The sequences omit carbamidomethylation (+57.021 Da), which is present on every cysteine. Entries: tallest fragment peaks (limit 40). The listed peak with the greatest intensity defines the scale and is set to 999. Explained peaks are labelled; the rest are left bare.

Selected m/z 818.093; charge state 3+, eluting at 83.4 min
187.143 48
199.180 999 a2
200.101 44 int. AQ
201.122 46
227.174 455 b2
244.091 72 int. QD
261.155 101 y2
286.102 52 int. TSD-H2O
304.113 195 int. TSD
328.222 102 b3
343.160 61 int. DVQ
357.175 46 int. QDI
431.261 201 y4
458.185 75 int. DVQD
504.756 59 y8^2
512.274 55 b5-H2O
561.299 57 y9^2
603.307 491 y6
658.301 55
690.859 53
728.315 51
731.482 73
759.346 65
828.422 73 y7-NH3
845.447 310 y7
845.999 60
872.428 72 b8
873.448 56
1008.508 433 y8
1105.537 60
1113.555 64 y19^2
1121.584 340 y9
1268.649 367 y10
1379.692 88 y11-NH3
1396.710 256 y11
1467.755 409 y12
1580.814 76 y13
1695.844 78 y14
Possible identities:
1) LLTSDVQDIAQFLYK[+114.0429]GDGLNK [0.99]
Modified residues: a diglycine remnant of ubiquitin on K15; Molecular formula: C109H174N28O36; Share of listed intensity explained: 91%; Bond coverage: 13 of 20; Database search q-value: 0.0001; Taxon: Mus musculus; Order not fixed by the main ion series: S4-Q7, G16-D17, G18-L19, N20-K21

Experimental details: Sample origin: Mus musculus. Sample details: material: macrophages; treatment: interleukin-4; extract: K-ε-GG ubiquitin remnant peptide enrichment. Digestion enzyme: trypsin. The peptide ions were fragmented by HCD; the mass spectrometer was Q Exactive.